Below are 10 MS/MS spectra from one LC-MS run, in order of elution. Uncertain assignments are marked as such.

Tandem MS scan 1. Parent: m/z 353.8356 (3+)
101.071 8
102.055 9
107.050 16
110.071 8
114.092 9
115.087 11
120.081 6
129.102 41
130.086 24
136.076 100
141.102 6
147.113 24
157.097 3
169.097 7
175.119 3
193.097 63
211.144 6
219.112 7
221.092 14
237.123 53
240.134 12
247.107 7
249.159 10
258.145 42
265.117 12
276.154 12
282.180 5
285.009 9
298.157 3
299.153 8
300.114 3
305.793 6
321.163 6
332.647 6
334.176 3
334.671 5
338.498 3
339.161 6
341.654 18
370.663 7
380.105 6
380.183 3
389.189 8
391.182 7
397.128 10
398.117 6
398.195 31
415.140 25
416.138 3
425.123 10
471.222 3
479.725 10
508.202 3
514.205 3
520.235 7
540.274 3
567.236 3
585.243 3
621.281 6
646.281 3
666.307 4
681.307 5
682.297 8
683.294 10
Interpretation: TYLPAVDEK, carrying an aluminium ion in place of three protons (+23.958 Da) at an undetermined site (0.90)
From protein: Apolipoprotein C-II (APOC2, P02655)
Peak annotations: 102.055 imm. E | 129.102 y1-H2O | 130.086 y1-NH3 | 136.076 imm. Y | 141.102 internal-PA-CO | 147.113 y1 | 169.097 internal-PA | 211.144 internal-LP | 237.123 a2 | 247.107 b2-H2O | 258.145 y2-H2O | 265.117 b2 | 276.154 y2 | 282.180 internal-LPA | 332.647 y6-H2O++ | 341.654 y6++ | 389.189 y7-H2O++ | 397.128 y3-H2O | 398.117 y3-NH3 | 398.195 y7++ | 415.140 y3 | 479.725 y8++ | 514.205 y4 | 567.236 y5-H2O | 585.243 y5 | 682.297 y6

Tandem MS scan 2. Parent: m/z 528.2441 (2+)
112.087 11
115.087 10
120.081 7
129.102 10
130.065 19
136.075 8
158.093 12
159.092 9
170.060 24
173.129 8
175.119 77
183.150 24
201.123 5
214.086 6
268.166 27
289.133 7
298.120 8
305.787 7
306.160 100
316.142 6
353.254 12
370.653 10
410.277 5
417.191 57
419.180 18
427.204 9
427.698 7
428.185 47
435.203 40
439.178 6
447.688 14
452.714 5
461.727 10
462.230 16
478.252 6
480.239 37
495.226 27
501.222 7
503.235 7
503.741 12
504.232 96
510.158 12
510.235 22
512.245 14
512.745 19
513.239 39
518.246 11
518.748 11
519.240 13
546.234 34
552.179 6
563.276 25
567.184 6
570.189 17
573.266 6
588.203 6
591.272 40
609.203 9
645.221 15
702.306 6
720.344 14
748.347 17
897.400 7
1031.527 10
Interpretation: LSPLGEEMR, carrying an aluminium ion in place of three protons (+23.958 Da) at an undetermined site (0.90)
From protein: Apolipoprotein A-I (APOA1, P02647)
Peak annotations: 112.087 imm. R-NH3 | 158.093 y1-NH3 | 173.129 a2 | 175.119 y1 | 201.123 b2 | 268.166 internal-PLG | 289.133 y2-NH3 | 306.160 y2 | 370.653 y6-H2O++ | 417.191 y3-H2O | 419.180 y7-H2O++ | 428.185 y7++ | 435.203 y3 | 519.240 prec-H2O++ | 570.189 y4-H2O | 588.203 y4 | 645.221 y5

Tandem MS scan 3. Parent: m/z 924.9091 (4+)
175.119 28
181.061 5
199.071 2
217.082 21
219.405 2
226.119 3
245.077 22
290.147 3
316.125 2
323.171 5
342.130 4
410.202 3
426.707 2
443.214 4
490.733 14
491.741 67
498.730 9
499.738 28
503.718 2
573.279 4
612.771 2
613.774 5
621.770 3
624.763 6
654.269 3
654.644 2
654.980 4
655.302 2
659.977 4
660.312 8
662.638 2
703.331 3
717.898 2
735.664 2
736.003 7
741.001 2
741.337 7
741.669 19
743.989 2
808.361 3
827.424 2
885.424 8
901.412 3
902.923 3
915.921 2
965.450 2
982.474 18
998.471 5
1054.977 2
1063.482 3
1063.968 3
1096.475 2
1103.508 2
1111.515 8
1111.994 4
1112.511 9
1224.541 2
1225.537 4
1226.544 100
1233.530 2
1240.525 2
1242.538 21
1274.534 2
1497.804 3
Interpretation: SESTSGATQFMPDPKLMDHGQSHPEDIDMYSTR picked at isotope +1 (0.60)
Peak annotations: 175.119 y1 | 199.071 b2-H2O | 217.082 b2 | 342.130 internal-PED | 443.214 y7++ | 613.774 y10++ | 885.424 y7 | 1224.541 b12 | 1225.537 b12 M+1 | 1226.544 y10

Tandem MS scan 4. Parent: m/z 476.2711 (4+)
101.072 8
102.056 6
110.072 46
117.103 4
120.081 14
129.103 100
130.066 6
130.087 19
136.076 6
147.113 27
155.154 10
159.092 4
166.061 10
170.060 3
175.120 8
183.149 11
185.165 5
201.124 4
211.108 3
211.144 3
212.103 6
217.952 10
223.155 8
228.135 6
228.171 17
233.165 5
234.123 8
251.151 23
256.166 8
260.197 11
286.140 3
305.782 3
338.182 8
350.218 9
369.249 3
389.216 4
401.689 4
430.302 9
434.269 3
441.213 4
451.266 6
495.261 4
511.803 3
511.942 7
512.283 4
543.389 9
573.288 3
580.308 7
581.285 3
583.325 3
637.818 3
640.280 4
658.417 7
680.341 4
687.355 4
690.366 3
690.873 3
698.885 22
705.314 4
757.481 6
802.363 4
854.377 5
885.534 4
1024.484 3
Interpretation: [Carbamidomethyl]-VVLHPNYHQVDIGLIK (0.70)
Peak annotations: 101.072 imm. Q | 110.072 imm. H | 129.103 a1 | 130.087 y1-NH3 | 136.076 imm. Y | 147.113 y1 | 212.103 internal-PN | 223.155 internal-LH-CO | 228.135 internal-QV | 228.171 a2 | 251.151 internal-LH | 256.166 b2 | 260.197 y2 | 286.140 internal-DIG | 350.218 internal-VLH | 369.249 b3 | 430.302 y4 | 434.269 y8-H2O++ | 511.803 y9++ | 511.942 y13+++ | 543.389 y5 | 573.288 b9++ | 640.280 internal-PNYHQ | 658.417 y6 | 680.341 b11++ | 690.366 y12-NH3++ | 690.873 y12-NH3++ M+1 | 698.885 y12++ | 757.481 y7 | 885.534 y8

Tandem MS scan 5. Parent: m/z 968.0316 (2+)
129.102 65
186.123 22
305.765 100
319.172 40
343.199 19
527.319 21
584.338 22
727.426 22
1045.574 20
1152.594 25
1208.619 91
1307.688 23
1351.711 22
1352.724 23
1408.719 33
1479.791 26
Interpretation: VKDLATVYVDVLK[Carbamidomethyl]DSGR (0.20) or VKDLATVYVD[Carbamidomethyl]VLKDSGR (0.10) or VKDLATVYVDVLKD[Carbamidomethyl]SGR (0.10)
Peak annotations (first sequence): 319.172 y3 | 343.199 b3 | 527.319 b5 | 727.426 b7 | 1045.574 y9 | 1208.619 y10 | 1307.688 y11 | 1408.719 y12 | 1479.791 y13

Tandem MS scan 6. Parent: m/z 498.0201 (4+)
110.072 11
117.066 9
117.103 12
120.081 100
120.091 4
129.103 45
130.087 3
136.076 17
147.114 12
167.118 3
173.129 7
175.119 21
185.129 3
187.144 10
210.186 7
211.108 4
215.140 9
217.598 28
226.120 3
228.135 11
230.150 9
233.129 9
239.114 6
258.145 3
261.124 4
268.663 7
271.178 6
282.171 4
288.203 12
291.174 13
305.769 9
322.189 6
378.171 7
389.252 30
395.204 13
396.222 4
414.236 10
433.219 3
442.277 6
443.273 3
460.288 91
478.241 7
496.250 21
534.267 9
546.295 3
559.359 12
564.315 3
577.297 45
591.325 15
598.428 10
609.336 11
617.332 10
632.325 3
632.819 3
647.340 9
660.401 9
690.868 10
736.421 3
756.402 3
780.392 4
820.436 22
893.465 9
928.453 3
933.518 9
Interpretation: [Carbamidomethyl]-SLHTLFGDKLC[Carbamidomethyl]TVATLR (0.70)
Peak annotations: 110.072 imm. H | 117.066 a1 | 120.081 imm. F | 175.119 y1 | 187.144 internal-TL-CO | 215.140 internal-TL | 230.150 a2 | 239.114 internal-HT | 258.145 b2 | 271.178 y2-NH3 | 288.203 y2 | 322.189 y6-NH3++ | 389.252 y3 | 395.204 b3 | 414.236 internal-GDKL | 442.277 y4-H2O | 460.288 y4 | 478.241 b4-H2O | 496.250 b4 | 559.359 y5 | 591.325 b5-H2O | 609.336 b5 | 617.332 y11++ | 660.401 y6 | 690.868 y12++ | 756.402 b6 | 820.436 y7 | 928.453 b8 | 933.518 y8

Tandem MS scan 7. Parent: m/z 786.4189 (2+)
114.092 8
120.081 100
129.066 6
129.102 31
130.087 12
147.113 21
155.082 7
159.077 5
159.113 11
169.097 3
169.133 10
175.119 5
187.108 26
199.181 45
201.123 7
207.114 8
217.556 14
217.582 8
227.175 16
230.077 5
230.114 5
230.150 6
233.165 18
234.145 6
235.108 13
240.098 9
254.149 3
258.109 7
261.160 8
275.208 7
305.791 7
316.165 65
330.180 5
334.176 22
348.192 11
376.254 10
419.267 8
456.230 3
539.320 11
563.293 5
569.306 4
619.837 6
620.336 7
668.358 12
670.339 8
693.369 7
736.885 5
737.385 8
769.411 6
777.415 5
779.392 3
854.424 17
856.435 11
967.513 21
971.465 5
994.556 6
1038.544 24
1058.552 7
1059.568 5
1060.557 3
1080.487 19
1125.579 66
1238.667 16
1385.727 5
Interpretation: VSFLSALE[Carbamidomethyl]EYTKK (0.70)
Peak annotations: 120.081 imm. F | 129.102 y1-H2O | 130.087 y1-NH3 | 147.113 y1 | 159.077 internal-SA | 159.113 a2 | 169.097 b2-H2O | 187.108 b2 | 201.123 internal-LS | 207.114 internal-SF-CO | 230.150 internal-TK | 233.165 internal-FL-CO | 235.108 internal-SF | 261.160 internal-FL | 275.208 y2 | 316.165 b3-H2O | 330.180 internal-SFL-H2O | 334.176 b3 | 348.192 internal-SFL | 376.254 y3 | 539.320 y4 | 563.293 y9++ | 619.837 y10++ | 620.336 y10++ M+1 | 668.358 y5 | 693.369 y11++ | 736.885 y12++ | 737.385 y12++ M+1 | 777.415 prec-H2O++ | 854.424 y6 | 967.513 y7 | 1038.544 y8 | 1125.579 y9 | 1238.667 y10 | 1385.727 y11

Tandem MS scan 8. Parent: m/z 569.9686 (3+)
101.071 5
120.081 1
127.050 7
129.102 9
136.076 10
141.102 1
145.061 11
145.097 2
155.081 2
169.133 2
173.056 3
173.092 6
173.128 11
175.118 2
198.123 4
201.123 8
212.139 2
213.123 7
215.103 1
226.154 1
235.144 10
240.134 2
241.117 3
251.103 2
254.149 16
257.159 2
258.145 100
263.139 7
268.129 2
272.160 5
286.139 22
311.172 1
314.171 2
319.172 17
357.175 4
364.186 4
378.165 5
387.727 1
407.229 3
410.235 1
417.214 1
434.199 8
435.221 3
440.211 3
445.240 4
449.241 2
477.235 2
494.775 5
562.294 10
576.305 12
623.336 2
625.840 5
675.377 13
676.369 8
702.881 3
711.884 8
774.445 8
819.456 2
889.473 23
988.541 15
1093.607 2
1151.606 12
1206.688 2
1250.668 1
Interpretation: [Carbamidomethyl]-DLATVYVDVLKDSGR (0.55) or D[Carbamidomethyl]LATVYVDVLKDSGR (0.30)
From protein: Apolipoprotein A-I (APOA1, P02647)
Peak annotations (first sequence): 136.076 imm. Y | 145.061 a1 | 145.097 internal-AT-CO | 155.081 internal-AT-H2O | 173.056 b1 | 173.092 internal-AT | 173.128 internal-TV-CO | 175.118 y1 | 201.123 internal-TV | 215.103 internal-VD | 235.144 internal-VY-CO | 254.149 internal-ATV-H2O | 258.145 a2 | 263.139 internal-VY | 268.129 b2-H2O | 272.160 internal-ATV | 286.139 b2 | 314.171 internal-VDV | 319.172 y3 | 357.175 b3 | 364.186 internal-TVY | 378.165 internal-YVD | 387.727 y7++ | 434.199 y4 | 435.221 internal-ATVY | 440.211 b4-H2O | 445.240 y8++ | 477.235 internal-VYVD | 494.775 y9++ | 562.294 y5 | 576.305 y10++ | 625.840 y11++ | 675.377 y6 | 676.369 y12++ | 702.881 y13-H2O++ | 711.884 y13++ | 774.445 y7 | 889.473 y8 | 988.541 y9 | 1151.606 y10 | 1250.668 y11

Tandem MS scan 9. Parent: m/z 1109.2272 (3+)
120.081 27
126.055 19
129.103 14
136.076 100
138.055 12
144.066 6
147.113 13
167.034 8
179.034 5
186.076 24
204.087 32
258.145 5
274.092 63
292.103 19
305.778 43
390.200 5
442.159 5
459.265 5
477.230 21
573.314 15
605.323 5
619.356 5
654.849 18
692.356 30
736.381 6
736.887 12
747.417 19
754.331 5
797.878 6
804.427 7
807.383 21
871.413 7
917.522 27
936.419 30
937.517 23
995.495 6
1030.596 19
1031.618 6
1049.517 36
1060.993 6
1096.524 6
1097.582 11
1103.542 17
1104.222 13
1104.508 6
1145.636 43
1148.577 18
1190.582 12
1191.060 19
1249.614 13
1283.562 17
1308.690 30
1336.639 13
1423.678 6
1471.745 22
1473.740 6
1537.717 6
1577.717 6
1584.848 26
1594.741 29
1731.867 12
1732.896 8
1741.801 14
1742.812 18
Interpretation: SRVYLQGLIDC[Carbamidomethyl]YLFGNSSTVLEDSKSNEK picked at isotope +3 (0.85)
Chemical formula: C144H228N38O50S
Monoisotopic mass: 3321.6187 Da
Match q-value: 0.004
From protein: Serum amyloid A-4 protein (SAA4, P35542)
Order not shown by the fragments: S1-L5, C11-L13, N27-E28
Peak annotations: 120.081 imm. F | 129.103 y1-H2O | 136.076 imm. Y | 147.113 y1 | 258.145 y2-H2O | 390.200 y3 | 459.265 b8++ | 477.230 y4 | 573.314 b10++ | 605.323 y5 | 619.356 b5 | 692.356 y6 | 747.417 b6 | 797.878 y15++ | 804.427 b7 | 807.383 y7 | 871.413 y16++ | 917.522 b8 | 936.419 y8 | 1030.596 b9 | 1049.517 y9 | 1145.636 b10 | 1148.577 y10 | 1249.614 y11 | 1336.639 y12 | 1423.678 y13 | 1537.717 y14 | 1577.717 y15-NH3 | 1594.741 y15 | 1741.801 y16 | 1742.812 y16 M+1

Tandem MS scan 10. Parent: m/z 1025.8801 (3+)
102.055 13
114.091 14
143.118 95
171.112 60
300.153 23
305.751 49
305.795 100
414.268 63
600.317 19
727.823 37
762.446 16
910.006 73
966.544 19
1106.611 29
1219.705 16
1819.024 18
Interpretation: GIETGSEDLEILPNGLAFISSGLK[Carbamidomethyl]YPGIK (0.40)
Peak annotations: 102.055 imm. E | 143.118 a2 | 171.112 b2 | 300.153 b3 | 414.268 y4 | 762.446 y6 | 910.006 y17++ | 966.544 y18++ | 1106.611 y10 | 1219.705 y11 | 1819.024 y17

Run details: Sampled organism(s): Homo sapiens. The study characterises the protein composition of HDL particles isolated from plasma of non-diabetic hemodialysis patients and compares it with HDL from healthy potential kidney donors. Label-free quantification identifies HDL proteins that are more or less abundant in hemodialysis patients. Conditions of this sample: material: HDL from plasma; clinical group: hemodialysis, non-diabetic. Digestion: trypsin. Spectra were acquired on Q Exactive.